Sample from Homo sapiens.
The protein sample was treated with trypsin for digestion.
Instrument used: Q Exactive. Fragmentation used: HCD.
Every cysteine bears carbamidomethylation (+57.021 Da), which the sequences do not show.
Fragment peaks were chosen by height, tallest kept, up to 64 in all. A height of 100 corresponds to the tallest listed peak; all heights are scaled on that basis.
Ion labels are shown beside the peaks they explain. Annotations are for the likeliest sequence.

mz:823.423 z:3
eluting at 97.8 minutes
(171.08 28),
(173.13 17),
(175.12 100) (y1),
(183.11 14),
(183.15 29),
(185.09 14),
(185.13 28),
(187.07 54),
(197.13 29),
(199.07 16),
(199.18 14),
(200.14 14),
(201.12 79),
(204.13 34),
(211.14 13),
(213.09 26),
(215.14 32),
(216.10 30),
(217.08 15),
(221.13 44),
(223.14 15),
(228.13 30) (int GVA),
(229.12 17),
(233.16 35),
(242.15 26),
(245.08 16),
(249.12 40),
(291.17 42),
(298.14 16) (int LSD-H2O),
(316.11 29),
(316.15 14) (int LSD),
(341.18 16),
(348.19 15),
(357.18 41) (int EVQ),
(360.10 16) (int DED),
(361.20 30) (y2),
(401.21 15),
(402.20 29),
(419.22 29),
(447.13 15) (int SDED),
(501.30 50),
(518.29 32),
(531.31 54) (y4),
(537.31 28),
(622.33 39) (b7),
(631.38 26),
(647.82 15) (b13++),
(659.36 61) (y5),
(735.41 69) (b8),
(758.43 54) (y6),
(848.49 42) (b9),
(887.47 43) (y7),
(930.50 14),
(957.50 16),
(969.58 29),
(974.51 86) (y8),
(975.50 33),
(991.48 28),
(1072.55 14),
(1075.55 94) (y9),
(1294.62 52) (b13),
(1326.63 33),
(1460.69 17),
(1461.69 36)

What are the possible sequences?
SGVAGHLILSDEDVTSEVQGLWR (firm)

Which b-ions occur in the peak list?
b7, b8, b9 and b13.

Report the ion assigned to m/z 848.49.
m/z 848.49 is labelled b9, which refers to the first 9 residues (SGVAGHLIL), charge 1+.